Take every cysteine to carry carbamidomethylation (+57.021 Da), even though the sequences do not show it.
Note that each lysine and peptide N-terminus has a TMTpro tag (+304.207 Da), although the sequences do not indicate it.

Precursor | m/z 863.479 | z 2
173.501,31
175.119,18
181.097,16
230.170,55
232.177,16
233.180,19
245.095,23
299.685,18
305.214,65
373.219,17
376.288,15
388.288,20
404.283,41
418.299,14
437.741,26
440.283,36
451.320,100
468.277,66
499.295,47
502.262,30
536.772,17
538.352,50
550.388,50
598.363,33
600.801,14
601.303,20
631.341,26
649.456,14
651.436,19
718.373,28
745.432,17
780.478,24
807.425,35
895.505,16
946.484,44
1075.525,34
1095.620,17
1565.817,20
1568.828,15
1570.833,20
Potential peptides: {"YYSLDELSK": 0.99}
Molecular formula: C67[13C]14H126N12[15N]4O24; Bonds covered: 8 of 8; Species: Rattus norvegicus; Residues the ladder does not order: none
Ions assigned: y1 = 451.320, y2 = 538.352, y3 = 651.436, y4 = 780.478, y5 = 895.505, y7 = 1095.620, b1 = 468.277, b2 = 631.341, b3 = 718.373, b5 = 946.484, b6 = 1075.525, a1 = 440.283, tag ion = 305.214

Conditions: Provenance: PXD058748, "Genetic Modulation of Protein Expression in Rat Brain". The sample was obtained from Rattus norvegicus. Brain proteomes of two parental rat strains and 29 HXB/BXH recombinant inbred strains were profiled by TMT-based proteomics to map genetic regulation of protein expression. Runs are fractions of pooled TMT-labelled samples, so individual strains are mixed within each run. Sample details: material: whole brain. The peptides come from proteins digested with trypsin. These are HCD spectra acquired on Orbitrap Fusion.